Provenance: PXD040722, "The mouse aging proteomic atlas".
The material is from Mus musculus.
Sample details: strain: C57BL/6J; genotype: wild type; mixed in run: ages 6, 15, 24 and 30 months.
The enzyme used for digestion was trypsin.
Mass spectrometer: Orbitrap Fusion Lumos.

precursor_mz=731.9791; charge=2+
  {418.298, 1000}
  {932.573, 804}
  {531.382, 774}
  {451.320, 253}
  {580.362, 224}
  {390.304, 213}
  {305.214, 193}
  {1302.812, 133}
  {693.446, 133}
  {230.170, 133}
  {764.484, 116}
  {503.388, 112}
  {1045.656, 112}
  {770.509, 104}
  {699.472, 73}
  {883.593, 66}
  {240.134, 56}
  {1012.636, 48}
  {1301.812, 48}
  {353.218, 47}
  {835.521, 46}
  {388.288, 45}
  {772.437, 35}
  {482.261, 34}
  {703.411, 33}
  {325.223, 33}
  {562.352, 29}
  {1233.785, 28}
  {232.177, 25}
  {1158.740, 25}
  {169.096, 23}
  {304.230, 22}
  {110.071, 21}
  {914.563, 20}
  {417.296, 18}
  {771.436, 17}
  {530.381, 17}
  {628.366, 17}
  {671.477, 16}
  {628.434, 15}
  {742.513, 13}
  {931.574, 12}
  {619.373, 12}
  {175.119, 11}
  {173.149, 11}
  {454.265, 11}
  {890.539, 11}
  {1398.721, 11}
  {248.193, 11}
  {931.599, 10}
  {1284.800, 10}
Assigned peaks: {"y(1) +K[+304.2071]": 451.320, "y(2) +E": 580.362, "y(3) +I": 693.446, "y(4) +A": 764.484, "y(5) +A": 835.521, "y(6) +P": 932.573, "y(7) +I": 1045.656, "b(1) +[+304.2071]-L": 418.298, "b(2) +I": 531.382, "b(3) +P": 628.434, "b(4) +A": 699.472, "b(5) +A": 770.509, "b(6) +I": 883.593, "b(7) +E": 1012.636, "y(2)-H2O": 562.352, "y(6)-H2O": 914.563, "a(1)": 390.304, "a(2)": 503.388, "a(4)": 671.477, "a(5)": 742.513, "int PA": 169.096, "int PAA": 240.134, "int IPAA": 353.218, "int PAAIE": 482.261, "whole tag": 305.214}
Top candidate: [+304.2071]-LIPAAIEK[+304.2071]
How sure: 99%
Calculated mass: 1461.9416 Da; Intensity explained: 86%; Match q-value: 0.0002; Protein's organism: Mus musculus; Measured neutral mass: 1461.944 Da